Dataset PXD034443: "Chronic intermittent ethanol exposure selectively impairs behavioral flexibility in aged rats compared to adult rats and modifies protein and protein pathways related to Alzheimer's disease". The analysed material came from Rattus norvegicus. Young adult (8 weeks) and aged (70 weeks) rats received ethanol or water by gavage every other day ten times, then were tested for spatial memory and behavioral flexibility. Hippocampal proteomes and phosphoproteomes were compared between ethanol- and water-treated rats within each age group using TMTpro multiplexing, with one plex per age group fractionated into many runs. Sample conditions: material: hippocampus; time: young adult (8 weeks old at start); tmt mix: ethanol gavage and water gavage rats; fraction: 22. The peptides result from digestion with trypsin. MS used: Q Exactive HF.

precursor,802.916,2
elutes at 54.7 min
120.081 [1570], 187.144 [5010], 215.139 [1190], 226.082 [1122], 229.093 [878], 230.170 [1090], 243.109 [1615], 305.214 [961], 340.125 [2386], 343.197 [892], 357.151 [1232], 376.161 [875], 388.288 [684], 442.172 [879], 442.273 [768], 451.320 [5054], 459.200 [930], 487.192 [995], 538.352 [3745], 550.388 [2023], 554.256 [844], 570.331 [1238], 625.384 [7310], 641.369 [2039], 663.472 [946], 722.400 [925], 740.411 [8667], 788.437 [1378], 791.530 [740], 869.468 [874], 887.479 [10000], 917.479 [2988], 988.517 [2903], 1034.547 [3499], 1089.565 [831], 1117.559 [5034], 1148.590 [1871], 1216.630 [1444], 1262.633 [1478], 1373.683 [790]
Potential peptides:
1) TIQNNFFDSSK[+304.2071], near certain
Modified residues: a TMTpro tag on K11
Chemical formula: C65[13C]7H110N16[15N]2O23
Calculated monoisotopic mass: 1603.8167 Da
Bonds covered: 9 of 10
Protein match: Synaptojanin-1 (Synj1, Q62910)
Taxon: Rattus norvegicus
Precursor neutral mass: 1603.817 Da
Residues whose order the peaks leave open: T1-I2
Matched peaks: y1 451.320, y2 538.352, y3 625.384, y4 740.411, y5 887.479, y6 1034.547, y7 1148.590, y8 1262.633, b2 215.139, b3 343.197, y4-18 722.400, y5-18 869.468, b5-17 554.256, a2 187.144, internal-NN 229.093, internal-QN 243.109, internal-QNN 357.151, internal-NNF 376.161, Imm-F 120.081, tag ion 305.214